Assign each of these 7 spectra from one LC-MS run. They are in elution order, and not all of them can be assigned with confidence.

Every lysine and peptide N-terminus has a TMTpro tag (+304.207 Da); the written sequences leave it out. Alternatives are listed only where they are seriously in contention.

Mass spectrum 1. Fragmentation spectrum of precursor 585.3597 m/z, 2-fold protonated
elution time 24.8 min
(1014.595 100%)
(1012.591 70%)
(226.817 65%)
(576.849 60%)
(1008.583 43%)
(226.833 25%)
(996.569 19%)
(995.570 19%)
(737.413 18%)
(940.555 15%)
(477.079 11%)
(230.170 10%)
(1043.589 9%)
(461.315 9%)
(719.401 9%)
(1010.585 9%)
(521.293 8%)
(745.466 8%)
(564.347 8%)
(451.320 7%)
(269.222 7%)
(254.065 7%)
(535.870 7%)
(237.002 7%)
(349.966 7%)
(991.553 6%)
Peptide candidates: not identified
Measured neutral mass: 1168.705 Da

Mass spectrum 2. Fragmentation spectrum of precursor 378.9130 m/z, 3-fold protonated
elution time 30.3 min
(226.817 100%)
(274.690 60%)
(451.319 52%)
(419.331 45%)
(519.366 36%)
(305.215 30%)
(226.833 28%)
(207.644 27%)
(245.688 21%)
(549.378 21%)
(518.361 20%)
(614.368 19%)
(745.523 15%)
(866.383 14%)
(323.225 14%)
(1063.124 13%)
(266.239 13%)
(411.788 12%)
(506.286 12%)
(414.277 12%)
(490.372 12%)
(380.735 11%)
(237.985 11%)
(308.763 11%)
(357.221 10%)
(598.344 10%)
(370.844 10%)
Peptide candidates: no peptide assigned
Measured neutral mass: 1133.717 Da

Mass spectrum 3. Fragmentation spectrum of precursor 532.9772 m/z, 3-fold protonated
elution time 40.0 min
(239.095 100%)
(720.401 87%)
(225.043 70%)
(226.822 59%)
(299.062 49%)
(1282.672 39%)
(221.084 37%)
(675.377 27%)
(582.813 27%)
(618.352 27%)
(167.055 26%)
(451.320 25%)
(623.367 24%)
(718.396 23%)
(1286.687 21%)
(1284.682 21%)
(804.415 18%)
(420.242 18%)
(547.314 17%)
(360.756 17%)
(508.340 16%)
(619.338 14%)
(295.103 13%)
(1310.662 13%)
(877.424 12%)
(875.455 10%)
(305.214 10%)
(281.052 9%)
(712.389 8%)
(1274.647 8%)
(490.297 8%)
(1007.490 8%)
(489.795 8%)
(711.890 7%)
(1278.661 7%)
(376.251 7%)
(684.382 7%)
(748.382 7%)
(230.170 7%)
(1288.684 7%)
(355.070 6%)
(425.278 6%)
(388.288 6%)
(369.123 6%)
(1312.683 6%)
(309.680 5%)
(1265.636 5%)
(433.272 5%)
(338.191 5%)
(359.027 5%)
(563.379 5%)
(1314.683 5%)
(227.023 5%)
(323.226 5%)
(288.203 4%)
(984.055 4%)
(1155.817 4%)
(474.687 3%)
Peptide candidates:
* AGGEEELRK | 0.90
Chemical formula: C56[13C]14H119N15[15N]4O22 | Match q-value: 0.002 | From protein: Heme biosynthesis (Bd3357, Q6MI22) | Position in protein: 292-300 | Measured neutral mass: 1595.910 Da
Fragment ions:
451.32  y1
360.76  y3++
619.34  b4
877.42  b6
305.21  intact tag
490.30  b3
489.80  y5++
376.25  b1
748.38  b5
425.28  y4++
433.27  b2
Likely co-fragmented peptide: GAGGAGEAVDGK (3+, m/z 532.97): y2 508.34, b4 547.31, b5 618.35, y3 623.37, b6 675.38, b7 804.42, b8 875.46

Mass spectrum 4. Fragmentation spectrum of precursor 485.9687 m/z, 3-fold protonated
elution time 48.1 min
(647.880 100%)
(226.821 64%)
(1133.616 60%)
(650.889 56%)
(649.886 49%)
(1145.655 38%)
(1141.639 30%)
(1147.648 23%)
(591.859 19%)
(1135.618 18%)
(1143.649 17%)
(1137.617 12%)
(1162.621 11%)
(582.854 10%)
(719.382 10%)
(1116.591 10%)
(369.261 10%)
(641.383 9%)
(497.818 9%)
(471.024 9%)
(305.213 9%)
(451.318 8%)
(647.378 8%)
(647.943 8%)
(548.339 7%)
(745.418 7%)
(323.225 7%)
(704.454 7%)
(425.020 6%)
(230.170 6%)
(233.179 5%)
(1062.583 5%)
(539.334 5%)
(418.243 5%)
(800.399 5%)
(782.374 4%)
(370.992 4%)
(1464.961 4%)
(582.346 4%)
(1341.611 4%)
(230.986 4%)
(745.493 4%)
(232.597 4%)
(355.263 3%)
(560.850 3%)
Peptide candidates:
* KAWTSVR | 0.75
* other | 0.25
Measured neutral mass: 1454.884 Da
Fragment ions:
591.86  b5++
582.85  b5-H2O++
719.38  y6
369.26  b1++
497.82  b3++
305.21  intact tag
548.34  b4++
539.33  b4-H2O++

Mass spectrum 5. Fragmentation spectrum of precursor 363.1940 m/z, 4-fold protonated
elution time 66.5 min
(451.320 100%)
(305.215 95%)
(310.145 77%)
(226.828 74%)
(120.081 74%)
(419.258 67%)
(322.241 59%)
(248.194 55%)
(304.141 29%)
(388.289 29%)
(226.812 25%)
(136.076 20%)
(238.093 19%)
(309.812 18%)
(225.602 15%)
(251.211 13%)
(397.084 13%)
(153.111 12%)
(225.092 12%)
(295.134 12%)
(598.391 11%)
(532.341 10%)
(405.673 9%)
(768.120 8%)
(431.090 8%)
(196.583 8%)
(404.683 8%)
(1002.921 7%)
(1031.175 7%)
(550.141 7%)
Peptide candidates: no reliable match
Measured neutral mass: 1448.747 Da

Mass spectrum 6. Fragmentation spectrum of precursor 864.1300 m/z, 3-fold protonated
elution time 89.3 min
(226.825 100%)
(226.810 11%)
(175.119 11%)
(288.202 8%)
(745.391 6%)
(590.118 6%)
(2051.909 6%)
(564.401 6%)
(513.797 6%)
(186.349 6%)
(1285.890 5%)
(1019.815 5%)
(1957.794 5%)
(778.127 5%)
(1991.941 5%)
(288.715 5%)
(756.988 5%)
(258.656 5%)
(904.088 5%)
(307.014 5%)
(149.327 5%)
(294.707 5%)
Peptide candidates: none found
Measured neutral mass: 2589.368 Da

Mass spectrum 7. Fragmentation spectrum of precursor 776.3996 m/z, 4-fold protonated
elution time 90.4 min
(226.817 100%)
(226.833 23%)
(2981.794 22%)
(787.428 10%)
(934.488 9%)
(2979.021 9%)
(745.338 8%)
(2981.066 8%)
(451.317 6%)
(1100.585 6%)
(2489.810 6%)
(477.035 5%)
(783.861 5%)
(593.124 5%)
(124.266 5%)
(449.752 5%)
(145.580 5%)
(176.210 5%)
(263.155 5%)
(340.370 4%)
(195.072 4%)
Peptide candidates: unknown
Measured neutral mass: 3101.569 Da

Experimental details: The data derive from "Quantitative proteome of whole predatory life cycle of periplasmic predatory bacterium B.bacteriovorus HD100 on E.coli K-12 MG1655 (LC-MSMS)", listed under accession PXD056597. Sample species: Bdellovibrio bacteriovorus HD100. Recorded for this sample: strain: HD100 and K-12 MG1655; material: cell pellet; genotype: wild type; medium: Ca/HEPES buffer. Peptides were generated by digestion with trypsin. Tandem mass spectra were obtained on Orbitrap Fusion Lumos.